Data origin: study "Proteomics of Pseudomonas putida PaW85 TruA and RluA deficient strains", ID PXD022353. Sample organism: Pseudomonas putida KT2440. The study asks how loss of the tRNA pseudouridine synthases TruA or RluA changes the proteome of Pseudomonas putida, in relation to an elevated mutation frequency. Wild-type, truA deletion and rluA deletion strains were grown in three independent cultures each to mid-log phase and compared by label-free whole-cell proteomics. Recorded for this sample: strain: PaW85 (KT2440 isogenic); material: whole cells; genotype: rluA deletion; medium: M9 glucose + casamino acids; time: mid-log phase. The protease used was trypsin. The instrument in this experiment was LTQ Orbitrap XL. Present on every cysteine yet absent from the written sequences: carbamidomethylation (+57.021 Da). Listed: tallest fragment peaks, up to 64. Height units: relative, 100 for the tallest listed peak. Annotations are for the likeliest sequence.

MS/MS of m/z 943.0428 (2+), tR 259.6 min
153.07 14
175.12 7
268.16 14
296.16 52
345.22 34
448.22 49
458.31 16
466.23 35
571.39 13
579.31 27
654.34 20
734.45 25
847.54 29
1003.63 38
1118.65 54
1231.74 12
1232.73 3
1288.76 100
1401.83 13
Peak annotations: 175.12 = y1 +R, 345.22 = y3 +GL, 458.31 = y4 +L, 571.39 = y5 +L, 734.45 = y6 +Y, 847.54 = y7 +L, 1003.63 = y9 +GV, 1118.65 = y10 +D, 1231.74 = y11 +L, 1288.76 = y12 +G, 1401.83 = y13 +L, 296.16 = b3 +[Gln->pyro-Glu]-QAI, 654.34 = b7, 466.23 = b5-H2O, 579.31 = b6-H2O, 268.16 = a3
Call: [Gln->pyro-Glu]-QAISTLGLDGVLYLLGLR, probability 99%
Modifications: cyclisation to pyroglutamate on the N-terminus
Molecular formula: C87H145N21O25
Matched intensity: 88%
Bond coverage: 12 of 17
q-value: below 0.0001
Protein match: Phosphoserine phosphatase (serB, Q88DB8)
Taxon: Pseudomonas putida
Measured neutral mass: 1884.071 Da
Order not shown by the fragments: Q1-I3, S4-T5, G10-V11, G16-L17